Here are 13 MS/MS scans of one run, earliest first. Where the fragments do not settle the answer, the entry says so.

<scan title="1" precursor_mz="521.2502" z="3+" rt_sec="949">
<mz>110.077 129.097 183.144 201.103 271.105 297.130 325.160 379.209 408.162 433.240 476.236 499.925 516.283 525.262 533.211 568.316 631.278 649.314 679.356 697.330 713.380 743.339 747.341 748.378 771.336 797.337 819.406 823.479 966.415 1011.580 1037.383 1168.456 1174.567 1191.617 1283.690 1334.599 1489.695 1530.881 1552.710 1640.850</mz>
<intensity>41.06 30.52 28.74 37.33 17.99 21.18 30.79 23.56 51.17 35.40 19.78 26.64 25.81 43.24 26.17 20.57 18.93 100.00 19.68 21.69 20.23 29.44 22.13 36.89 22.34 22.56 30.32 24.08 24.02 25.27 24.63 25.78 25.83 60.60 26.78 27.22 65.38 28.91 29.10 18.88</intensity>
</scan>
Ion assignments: y2 (271.105) | y5++ (325.160) | internal LQH (379.209) | y3 (408.162) | b5 (525.262) | y5 (649.314) | y12++ (697.330) | b7 (743.339) | y6 (748.378) | b8-NH3 (797.337) | y7 (819.406)
Proposed peptide: APLNEAM(ox)AVLQHHD (confidence 90%)

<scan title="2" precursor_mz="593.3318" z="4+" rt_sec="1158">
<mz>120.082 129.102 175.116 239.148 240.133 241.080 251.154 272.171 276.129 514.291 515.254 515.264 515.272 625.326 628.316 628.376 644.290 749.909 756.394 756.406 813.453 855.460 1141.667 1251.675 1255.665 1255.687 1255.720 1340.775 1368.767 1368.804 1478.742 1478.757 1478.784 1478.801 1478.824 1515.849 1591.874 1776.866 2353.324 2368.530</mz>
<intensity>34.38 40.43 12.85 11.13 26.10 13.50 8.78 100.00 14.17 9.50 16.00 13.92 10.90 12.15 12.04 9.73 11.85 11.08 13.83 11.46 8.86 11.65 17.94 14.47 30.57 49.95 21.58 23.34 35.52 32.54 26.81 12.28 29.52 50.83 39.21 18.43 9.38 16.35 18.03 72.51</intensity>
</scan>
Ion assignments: imm. F (120.082) | y1 (175.116) | b2-H2O (239.148) | b2-NH3 (240.133) | y2 (272.171) | b4 (514.291) | y4 (515.254) | b12-NH3++ (749.909) | y6 (756.394) | y7 (855.460) | b10-H2O (1251.675) | b12 (1515.849)
Proposed peptide: QKKEIHLYQTFVVQLQDPR (confidence 90%)

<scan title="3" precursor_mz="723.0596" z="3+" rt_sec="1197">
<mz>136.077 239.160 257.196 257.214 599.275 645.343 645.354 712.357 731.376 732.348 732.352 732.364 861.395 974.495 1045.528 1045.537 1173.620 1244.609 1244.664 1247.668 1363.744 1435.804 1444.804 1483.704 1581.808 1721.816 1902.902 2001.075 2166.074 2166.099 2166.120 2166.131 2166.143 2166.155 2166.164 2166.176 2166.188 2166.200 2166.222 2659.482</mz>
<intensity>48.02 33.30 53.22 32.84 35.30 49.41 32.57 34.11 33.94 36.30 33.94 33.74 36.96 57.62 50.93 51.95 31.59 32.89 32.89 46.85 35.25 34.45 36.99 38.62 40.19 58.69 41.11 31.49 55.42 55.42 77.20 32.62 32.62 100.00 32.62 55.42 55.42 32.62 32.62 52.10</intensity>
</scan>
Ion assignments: imm. Y (136.077) | b2 (257.196) | y5 (645.343) | b11-NH3++ (645.354) | y6 (732.364) | y7 (861.395) | y8 (974.495) | y9 (1045.528) | y10 (1173.620) | y11 (1244.664) | b12 (1435.804)
Proposed peptide: KKELNYFAKALESPERPF (confidence 90%)

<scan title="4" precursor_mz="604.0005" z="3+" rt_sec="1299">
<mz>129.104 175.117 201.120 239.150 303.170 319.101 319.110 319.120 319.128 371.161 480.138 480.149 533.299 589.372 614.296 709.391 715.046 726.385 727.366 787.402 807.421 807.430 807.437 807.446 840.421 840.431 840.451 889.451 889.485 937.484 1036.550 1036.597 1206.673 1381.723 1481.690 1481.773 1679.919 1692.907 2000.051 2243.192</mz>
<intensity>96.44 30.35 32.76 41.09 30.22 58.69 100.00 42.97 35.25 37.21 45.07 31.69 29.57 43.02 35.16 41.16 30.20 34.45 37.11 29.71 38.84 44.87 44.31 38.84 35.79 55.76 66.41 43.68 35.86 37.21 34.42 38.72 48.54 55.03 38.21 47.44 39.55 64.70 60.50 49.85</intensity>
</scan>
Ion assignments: y5 (533.299) | y14++ (807.437) | y8 (889.451) | b9 (1036.550) | b15 (1692.907)
Proposed peptide: VPPRNLMIDIQKDTAV (confidence 90%)

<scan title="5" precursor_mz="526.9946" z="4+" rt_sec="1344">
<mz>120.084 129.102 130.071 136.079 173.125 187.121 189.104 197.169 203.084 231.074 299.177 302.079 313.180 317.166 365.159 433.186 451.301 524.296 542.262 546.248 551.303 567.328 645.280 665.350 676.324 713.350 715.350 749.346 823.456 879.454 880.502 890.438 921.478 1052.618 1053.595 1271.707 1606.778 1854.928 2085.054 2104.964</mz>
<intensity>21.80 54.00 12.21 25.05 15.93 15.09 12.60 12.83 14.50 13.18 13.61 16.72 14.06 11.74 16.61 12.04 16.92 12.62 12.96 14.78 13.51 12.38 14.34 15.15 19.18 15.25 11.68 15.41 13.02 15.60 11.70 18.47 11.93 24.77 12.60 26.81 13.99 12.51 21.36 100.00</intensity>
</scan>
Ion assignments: -
Proposed peptide: none found

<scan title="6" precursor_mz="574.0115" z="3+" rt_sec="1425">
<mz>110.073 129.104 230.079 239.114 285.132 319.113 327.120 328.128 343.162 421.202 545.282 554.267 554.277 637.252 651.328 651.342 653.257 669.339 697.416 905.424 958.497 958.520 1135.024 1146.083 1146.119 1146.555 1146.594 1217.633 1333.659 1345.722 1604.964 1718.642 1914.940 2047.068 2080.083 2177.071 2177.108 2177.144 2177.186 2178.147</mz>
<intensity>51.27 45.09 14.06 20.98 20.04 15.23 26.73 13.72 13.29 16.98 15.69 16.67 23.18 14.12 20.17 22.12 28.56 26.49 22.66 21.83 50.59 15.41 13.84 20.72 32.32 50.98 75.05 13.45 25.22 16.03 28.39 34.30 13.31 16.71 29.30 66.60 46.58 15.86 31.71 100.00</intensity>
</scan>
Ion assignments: imm. H (110.073) | y5-H2O (554.277) | y6-H2O (651.328) | y6 (669.339) | b7 (697.416) | b15 (1604.964)
Proposed peptide: KAVELGVKLLPAFHTP (confidence 60%); or something unlisted (confidence 40%)

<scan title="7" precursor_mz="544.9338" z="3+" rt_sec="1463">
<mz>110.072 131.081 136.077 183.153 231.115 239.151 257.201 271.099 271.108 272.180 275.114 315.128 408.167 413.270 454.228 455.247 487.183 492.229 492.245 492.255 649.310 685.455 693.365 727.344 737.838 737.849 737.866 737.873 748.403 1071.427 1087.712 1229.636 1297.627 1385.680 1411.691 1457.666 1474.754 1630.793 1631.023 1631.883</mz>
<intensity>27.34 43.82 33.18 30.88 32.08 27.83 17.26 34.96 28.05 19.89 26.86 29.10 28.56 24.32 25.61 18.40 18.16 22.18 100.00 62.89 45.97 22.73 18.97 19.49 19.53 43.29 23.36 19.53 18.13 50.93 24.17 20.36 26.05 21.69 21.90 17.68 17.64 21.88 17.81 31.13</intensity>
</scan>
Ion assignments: imm. H (110.072) | a2 (131.081) | y2 (271.108) | y3 (408.167) | y13+++ (492.245) | y5 (649.310) | y13++ (737.866) | y13-NH3 (1457.666)
Proposed peptide: SAPLNEAMAVLQHHD (confidence 90%)

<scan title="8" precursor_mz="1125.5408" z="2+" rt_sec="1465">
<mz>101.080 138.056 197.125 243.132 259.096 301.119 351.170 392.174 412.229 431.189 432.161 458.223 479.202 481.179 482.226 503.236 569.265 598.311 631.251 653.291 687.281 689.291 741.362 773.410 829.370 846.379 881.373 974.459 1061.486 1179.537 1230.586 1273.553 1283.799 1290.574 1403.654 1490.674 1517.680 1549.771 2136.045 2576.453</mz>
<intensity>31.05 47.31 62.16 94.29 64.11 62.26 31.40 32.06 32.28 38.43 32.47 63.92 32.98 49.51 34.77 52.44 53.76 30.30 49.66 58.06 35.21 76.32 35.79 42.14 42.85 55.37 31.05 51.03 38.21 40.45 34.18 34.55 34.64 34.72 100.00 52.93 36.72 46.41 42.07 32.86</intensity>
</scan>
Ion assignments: y2-H2O (243.132) | b3 (301.119) | b4 (432.161) | internal ISQE (458.223) | b6 (631.251) | b8 (846.379) | b10 (1061.486) | b12-NH3 (1273.553) | b12 (1290.574) | b13 (1403.654) | b14 (1490.674)
Proposed peptide: GDQMAQKSQSTQISQELEEL (confidence 90%)

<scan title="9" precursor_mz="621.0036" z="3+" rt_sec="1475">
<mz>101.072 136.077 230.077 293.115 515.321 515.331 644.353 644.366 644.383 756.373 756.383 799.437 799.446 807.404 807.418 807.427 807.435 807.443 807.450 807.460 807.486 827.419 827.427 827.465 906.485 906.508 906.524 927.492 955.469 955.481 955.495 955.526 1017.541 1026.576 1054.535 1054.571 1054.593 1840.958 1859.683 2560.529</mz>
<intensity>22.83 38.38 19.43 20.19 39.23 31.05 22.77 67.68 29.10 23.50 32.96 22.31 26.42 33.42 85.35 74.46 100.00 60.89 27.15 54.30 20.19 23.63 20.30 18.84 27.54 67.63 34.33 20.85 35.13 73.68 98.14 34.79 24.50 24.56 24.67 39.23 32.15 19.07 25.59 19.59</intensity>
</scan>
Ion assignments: imm. Q (101.072) | imm. Y (136.077) | b2 (230.077) | y4 (515.331) | y5 (644.366) | a8 (799.446) | y6 (807.435) | y14-H2O++ (807.460) | b8 (827.427) | y7 (906.508) | b9 (955.495) | y8-NH3 (1017.541) | b10 (1054.571)
Proposed peptide: DNVRTIGAQVYEQVLR (confidence 90%)

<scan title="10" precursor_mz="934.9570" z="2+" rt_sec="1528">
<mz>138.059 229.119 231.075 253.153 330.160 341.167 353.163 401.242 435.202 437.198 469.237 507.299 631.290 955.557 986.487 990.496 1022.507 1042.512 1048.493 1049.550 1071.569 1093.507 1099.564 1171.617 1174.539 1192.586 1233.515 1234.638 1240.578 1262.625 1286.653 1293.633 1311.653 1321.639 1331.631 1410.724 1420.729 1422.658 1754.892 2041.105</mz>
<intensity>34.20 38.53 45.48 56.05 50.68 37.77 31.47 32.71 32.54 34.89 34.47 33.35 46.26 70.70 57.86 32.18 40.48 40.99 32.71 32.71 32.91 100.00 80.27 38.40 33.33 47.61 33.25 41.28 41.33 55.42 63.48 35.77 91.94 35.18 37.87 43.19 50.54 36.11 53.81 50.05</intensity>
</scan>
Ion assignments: b2 (229.119) | b3 (330.160) | b9 (986.487) | y8-NH3 (1022.507) | a10 (1071.569) | b10 (1099.564) | a11 (1234.638) | y10 (1240.578) | b11 (1262.625) | y11-H2O (1293.633) | y11 (1311.653) | y12 (1410.724)
Proposed peptide: LDTEVASNRIYWSDLS (confidence 95%)

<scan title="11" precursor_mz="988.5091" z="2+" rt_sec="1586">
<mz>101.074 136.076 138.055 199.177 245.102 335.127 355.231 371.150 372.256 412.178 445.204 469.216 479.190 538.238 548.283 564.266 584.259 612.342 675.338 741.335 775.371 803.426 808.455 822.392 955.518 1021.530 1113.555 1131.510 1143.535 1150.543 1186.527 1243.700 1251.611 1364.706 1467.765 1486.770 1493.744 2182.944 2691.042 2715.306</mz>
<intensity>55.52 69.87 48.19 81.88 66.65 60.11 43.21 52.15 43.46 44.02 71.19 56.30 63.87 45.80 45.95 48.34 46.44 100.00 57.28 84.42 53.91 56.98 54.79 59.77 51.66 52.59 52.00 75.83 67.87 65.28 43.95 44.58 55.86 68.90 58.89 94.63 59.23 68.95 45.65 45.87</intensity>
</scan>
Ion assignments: a2 (199.177) | b3 (355.231) | b5 (612.342) | b7-H2O (808.455) | y7 (822.392) | b8 (955.518) | y10 (1150.543) | b13 (1486.770)
Proposed peptide: LLQQELTEAQKGFQDVE (confidence 90%)

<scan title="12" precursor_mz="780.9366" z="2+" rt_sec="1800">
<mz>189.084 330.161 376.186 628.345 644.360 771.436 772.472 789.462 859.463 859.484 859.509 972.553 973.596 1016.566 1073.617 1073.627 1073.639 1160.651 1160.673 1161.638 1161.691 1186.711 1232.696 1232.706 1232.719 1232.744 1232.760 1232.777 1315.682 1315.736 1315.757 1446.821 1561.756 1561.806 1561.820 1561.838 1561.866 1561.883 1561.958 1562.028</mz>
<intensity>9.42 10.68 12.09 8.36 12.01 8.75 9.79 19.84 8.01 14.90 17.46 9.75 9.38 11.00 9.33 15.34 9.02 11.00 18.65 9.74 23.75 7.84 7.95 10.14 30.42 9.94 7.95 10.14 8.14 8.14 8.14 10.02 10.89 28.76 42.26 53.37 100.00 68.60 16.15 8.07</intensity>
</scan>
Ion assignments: a2 (189.084) | b3 (330.161) | y5 (644.360) | y6 (772.472) | y7 (859.509) | b10 (1016.566) | y9 (1073.627) | y10 (1160.673)
Proposed peptide: DTLASTLSKVREQL (confidence 90%)

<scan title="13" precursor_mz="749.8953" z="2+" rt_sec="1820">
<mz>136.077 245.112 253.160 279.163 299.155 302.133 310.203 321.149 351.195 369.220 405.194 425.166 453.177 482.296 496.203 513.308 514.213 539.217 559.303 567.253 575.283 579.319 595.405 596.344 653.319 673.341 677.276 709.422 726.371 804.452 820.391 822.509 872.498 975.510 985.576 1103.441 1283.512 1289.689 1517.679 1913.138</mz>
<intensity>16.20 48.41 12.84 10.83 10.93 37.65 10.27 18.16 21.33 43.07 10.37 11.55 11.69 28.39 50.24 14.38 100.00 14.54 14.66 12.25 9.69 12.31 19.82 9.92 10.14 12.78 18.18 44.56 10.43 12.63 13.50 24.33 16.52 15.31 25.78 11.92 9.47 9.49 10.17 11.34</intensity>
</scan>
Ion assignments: imm. Y (136.077) | y2 (245.112) | y3 (302.133) | b5 (482.296) | y5-H2O (496.203) | y5 (514.213) | y6 (677.276) | b7 (709.422) | b8 (822.509) | b9 (985.576)
Proposed peptide: IPVTAINLYPDGPE (confidence 90%)

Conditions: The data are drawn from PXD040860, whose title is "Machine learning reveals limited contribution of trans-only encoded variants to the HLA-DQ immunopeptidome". The sample derives from Homo sapiens. The sample: run type: fraction series; strain: IHW09013; material: HLA-homozygous B lymphoblastoid cells; medium: RPMI with 15% fetal bovine serum and sodium pyruvate; extract: HLA-DQ-bound peptides (SPVL3 antibody affinity eluate); fraction: RP-HPLC fraction 23. Keep in mind that nobody digested this sample with a protease before measuring it. Mass spectrometer used: TripleTOF 5600.